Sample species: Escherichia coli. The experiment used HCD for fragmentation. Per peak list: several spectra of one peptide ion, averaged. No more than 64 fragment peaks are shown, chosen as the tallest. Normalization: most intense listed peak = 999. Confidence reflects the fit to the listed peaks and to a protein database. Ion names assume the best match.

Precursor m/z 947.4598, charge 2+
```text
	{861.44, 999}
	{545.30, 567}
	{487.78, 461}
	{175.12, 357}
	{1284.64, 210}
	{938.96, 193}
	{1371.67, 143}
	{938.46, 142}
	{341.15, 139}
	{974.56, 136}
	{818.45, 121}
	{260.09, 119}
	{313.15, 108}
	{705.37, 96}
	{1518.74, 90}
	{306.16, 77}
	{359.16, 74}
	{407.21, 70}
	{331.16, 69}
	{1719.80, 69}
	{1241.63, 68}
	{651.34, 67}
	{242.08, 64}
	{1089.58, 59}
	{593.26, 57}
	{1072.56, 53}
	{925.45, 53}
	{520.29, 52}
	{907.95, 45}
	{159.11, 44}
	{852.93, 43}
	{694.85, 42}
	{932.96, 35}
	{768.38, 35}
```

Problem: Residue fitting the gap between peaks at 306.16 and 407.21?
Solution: Gap of 101.05 observed, consistent with residue mass 101.05 for threonine (T).

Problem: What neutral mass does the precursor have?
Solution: 1892.905 Da = 2 × (m/z − 1.00728).

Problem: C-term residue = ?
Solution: R, arginine.

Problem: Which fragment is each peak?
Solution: 175.12: y1 +R; 306.16: y2 +M; 407.21: y3 +T; 520.29: y4 +L; 705.37: y6 +GQ; 818.45: y7 +I; 974.56: y8 +R; 487.78: y8^2; 1089.58: y9 +D; 545.30: y9^2; 651.34: y11^2 +PD; 694.85: y12^2 +S; 768.38: y13^2 +F; 861.44: y15^2 +SV; 260.09: b3 +GDS; 359.16: b4 +V; 593.26: b6 +FS; 1719.80: b16; 1072.56: y9-NH3; 1284.64: y11-NH3; 1371.67: y12-NH3; 1518.74: y13-NH3; 852.93: y15-NH3^2; 242.08: b3-H2O; 341.15: b4-H2O; 331.16: a4; 938.46: prec-H2O^2; 938.96: prec-NH3^2

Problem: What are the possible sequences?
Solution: GDSVFSPDDRIGQLTMR (0.99)

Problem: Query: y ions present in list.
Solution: y1, y2, y3, y4, y6, y7, y8, y9, y11, y12, y13 and y15.

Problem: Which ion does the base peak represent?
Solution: At m/z 861.44 the ion is y15^2, which denotes the last 15 residues (SVFSPDDRIGQLTMR), charge 2+.

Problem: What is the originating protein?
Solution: Argininosuccinate synthase (argG, P0A6E4), residues 392 to 408.

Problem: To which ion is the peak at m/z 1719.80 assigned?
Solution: Assignment for m/z 1719.80: b16, i.e. the first 16 residues (GDSVFSPDDRIGQLTM), charge 1+.